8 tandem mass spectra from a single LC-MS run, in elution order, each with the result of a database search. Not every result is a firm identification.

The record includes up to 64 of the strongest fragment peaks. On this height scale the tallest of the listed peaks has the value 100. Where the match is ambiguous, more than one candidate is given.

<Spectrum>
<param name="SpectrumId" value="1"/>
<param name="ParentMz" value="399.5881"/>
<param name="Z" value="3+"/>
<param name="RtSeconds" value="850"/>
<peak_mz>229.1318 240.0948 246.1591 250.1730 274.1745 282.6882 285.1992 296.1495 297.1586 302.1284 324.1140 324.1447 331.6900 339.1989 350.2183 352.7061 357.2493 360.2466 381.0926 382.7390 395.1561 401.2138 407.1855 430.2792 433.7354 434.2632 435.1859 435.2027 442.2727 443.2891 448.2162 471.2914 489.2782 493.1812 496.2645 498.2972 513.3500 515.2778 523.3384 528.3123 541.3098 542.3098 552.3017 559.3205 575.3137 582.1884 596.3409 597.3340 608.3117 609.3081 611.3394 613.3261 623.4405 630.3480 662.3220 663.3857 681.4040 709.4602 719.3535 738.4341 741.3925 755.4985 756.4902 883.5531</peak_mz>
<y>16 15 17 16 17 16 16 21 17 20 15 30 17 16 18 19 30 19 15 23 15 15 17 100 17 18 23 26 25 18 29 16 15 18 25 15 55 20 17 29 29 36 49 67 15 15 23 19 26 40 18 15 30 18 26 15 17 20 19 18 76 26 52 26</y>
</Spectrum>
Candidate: VITGANKRPLK (90%)
Interpreted peaks: y3 = 357.25 | b5 = 442.27 | y4 = 513.35 | y6 = 755.50 | y8 = 883.55

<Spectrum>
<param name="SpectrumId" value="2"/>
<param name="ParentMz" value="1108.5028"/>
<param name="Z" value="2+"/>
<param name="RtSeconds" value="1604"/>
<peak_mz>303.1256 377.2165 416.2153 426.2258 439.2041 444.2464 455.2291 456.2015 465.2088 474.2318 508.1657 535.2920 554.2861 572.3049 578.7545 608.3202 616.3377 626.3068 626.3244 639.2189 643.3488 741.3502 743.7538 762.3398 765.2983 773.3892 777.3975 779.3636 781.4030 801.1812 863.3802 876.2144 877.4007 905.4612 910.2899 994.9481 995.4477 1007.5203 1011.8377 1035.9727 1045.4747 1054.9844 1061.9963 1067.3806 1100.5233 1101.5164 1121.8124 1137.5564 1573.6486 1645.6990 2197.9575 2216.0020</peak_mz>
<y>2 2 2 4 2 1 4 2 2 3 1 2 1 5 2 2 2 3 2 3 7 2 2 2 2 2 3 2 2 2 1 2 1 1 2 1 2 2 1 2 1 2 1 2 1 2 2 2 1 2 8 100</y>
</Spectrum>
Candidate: QVSSAVASM(+15.99)DSMTQQNASMVK (80%); QVSSAVASMDSM(+15.99)TQQNASMVK (10%)
The doubt is over which residue is modified.
Interpreted peaks (best match): y3 = 377.22 | b5-H2O = 455.23 | b5-NH3 = 456.20 | y5 = 535.29 | b6-H2O = 554.29 | b6 = 572.30 | b7-NH3 = 626.31 | b7 = 643.35 | y7 = 777.40 | y16-H2O 2+ = 863.38 | b9 = 877.40 | y8 = 905.46 | y19 2+ = 994.95 | y19 2+ isotope = 995.45 | y20-NH3 2+ = 1035.97 | y10 = 1137.56 | y14 = 1573.65 | p = 2216.00

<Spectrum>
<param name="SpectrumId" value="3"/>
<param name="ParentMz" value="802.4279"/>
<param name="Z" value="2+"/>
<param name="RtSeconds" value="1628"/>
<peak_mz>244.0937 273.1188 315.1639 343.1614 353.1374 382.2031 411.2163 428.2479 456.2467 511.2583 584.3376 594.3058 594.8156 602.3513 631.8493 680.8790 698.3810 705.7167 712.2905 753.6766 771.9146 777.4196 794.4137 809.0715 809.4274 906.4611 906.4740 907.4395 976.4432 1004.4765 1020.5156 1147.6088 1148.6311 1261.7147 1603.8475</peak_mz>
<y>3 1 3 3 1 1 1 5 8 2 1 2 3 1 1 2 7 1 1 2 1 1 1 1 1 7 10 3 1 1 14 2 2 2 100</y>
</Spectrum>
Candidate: AGDVLKNPAYAETVR (90%)
Interpreted peaks: b3 = 244.09 | b4 = 343.16 | b5 = 456.25 | b6 = 584.34 | y12 2+ = 680.88 | b7 = 698.38 | b8-H2O = 777.42 | y7 = 809.43 | y8 = 906.47 | y9 = 1020.52 | y11 = 1261.71 | p = 1603.85

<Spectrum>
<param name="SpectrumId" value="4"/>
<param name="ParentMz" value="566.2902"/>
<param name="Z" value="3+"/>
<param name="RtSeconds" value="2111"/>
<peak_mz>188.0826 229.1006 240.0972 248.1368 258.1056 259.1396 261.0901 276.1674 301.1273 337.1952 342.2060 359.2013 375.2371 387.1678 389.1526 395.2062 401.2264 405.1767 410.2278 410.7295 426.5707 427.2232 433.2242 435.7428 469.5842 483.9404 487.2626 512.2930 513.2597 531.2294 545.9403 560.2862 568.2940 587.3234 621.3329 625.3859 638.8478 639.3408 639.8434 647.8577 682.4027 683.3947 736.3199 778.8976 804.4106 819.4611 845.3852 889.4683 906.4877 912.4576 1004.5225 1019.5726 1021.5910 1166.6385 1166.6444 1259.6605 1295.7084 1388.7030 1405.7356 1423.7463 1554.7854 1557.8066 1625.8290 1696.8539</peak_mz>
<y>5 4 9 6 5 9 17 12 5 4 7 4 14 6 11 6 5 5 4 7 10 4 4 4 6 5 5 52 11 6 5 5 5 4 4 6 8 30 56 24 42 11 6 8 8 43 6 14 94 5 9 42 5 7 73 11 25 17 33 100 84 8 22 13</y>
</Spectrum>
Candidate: AAMEQFLSHGLHVTR (99%)
Interpreted peaks: y4-NH3 2+ = 248.14 | y2-NH3 = 259.14 | int. ME = 261.09 | y2 = 276.17 | y3 = 375.24 | int. EQF-H2O = 387.17 | int. MEQ = 389.15 | int. LSHG = 395.21 | y7-H2O 2+ = 401.23 | int. EQF = 405.18 | y7 2+ = 410.23 | y4 = 512.29 | b5 = 531.23 | p-H2O 3+ = 560.29 | y5 = 625.39 | y11-H2O 2+ = 638.85 | y11-NH3 2+ = 639.34 | y11 2+ = 647.86 | y6 = 682.40 | y14-H2O 2+ = 804.41 | y7 = 819.46 | y8-NH3 = 889.47 | y8 = 906.49 | y9 = 1019.57 | y10 = 1166.64 | y12-H2O = 1405.74 | y12 = 1423.75 | y13 = 1554.79 | y14 = 1625.83 | p = 1696.85

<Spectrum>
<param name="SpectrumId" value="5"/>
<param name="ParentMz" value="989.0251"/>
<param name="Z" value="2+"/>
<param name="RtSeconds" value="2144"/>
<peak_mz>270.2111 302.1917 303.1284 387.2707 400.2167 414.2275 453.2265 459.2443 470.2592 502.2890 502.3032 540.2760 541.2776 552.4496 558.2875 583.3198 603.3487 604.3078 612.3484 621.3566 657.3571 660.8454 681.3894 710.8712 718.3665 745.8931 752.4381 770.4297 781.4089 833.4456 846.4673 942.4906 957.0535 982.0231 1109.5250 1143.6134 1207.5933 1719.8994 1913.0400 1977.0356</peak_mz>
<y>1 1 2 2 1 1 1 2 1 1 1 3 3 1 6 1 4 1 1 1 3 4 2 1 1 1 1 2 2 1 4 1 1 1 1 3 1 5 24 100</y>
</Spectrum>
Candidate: SGLGTAAVIVM(+15.99)DKDTDLVR (99%)
Interpreted peaks: y3 = 387.27 | y4 = 502.30 | b7-H2O = 540.28 | b7 = 558.29 | y5 = 603.35 | y10 2+ = 604.31 | b8 = 657.36 | y11 2+ = 660.85 | y6 = 718.37 | y13 2+ = 745.89 | b9-H2O = 752.44 | b9 = 770.43 | y14 2+ = 781.41 | y7 = 846.47 | y10 = 1207.59 | y16 = 1719.90 | p = 1977.04

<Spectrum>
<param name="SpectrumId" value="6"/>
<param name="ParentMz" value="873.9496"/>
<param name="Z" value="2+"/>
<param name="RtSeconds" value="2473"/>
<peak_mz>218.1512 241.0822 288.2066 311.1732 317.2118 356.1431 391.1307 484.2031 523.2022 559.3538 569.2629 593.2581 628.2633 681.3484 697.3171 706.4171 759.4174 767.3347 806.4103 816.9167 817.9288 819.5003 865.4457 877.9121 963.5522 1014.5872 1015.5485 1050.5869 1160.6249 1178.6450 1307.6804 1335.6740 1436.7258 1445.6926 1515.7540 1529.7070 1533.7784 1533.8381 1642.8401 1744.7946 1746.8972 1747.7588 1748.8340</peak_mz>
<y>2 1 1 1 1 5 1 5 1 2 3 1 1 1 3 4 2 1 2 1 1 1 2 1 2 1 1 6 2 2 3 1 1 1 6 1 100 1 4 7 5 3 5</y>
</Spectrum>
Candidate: NVPEEQSGSIFELVAK (99%)
Interpreted peaks: y2 = 218.15 | b3 = 311.17 | int. PEEQ = 484.20 | y5 = 559.35 | b5 = 569.26 | int. PEEQSG = 628.26 | b6 = 697.32 | y6 = 706.42 | b7-NH3 = 767.33 | y15 2+ = 816.92 | y7 = 819.50 | p-NH3 2+ = 865.45 | y9 = 963.55 | y10 = 1050.59 | y11-H2O = 1160.62 | y11 = 1178.65 | y12 = 1307.68 | y13 = 1436.73 | y14-H2O = 1515.75 | y14 = 1533.78 | p = 1746.90

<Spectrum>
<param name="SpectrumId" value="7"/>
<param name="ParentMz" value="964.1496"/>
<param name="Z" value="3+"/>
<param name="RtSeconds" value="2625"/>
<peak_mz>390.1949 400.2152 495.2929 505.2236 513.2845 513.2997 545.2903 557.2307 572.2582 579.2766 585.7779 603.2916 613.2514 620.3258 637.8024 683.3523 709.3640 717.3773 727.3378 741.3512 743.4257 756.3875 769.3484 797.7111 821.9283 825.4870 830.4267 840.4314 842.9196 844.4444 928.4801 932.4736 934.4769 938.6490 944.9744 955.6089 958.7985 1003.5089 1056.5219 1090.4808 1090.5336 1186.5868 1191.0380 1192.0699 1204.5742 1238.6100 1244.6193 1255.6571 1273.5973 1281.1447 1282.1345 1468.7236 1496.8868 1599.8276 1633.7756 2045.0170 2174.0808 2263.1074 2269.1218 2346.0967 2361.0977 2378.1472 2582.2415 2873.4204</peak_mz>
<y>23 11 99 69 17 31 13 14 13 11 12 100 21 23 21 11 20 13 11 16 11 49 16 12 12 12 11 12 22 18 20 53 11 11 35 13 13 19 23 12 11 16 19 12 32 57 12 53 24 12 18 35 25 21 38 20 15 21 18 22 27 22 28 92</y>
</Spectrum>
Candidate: ALQSIDQTAQSITELSNSANTLVDGDAK (99%)
Interpreted peaks: y4 = 390.19 | b4 = 400.22 | b5-H2O = 495.29 | y5 = 505.22 | b5 = 513.30 | y13-NH3 2+ = 637.80 | y7 = 717.38 | b7 = 756.39 | b9 = 928.48 | y9 = 932.47 | y10 = 1003.51 | b10 = 1056.52 | y11 = 1090.53 | y12-H2O = 1186.59 | y12 = 1204.57 | y13-H2O = 1273.60 | b14-H2O = 1468.72 | b15 = 1599.83 | b21 = 2174.08 | y22 = 2263.11 | b22-H2O = 2269.12 | y23-NH3 = 2361.10 | y23 = 2378.15

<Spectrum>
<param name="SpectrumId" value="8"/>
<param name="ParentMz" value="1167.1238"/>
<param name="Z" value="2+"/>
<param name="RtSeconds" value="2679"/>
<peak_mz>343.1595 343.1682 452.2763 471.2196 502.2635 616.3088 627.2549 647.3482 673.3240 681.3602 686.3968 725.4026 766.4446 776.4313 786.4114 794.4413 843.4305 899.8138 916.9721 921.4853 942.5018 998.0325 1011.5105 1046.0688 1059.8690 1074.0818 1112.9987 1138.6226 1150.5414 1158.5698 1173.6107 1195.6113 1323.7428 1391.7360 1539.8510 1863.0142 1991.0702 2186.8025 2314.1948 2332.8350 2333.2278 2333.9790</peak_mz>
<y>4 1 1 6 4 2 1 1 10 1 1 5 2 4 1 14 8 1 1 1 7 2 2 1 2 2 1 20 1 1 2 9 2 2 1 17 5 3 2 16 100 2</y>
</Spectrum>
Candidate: DAGVQPIIGC(+57.02)AIPVVGIGGGPTER (99%)
Interpreted peaks: b4 = 343.16 | b5 = 471.22 | y4 = 502.26 | y6 = 616.31 | y7 = 673.32 | b7 = 681.36 | a8 = 766.44 | b8-H2O = 776.43 | y8 = 786.41 | b8 = 794.44 | y9 = 843.43 | y10 = 942.50 | y22 2+ = 1074.08 | y12 = 1138.62 | b12 = 1195.61 | b14 = 1391.74 | y19 = 1863.01 | y20 = 1991.07 | p = 2333.23

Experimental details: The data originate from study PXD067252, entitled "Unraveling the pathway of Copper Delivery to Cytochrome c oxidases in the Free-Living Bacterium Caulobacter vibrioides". This one is from Caulobacter vibrioides NA1000. Recorded for this sample: strain: NA1000; material: whole cells. The digest was prepared with trypsin. Mass spectrometer: timsTOF Pro.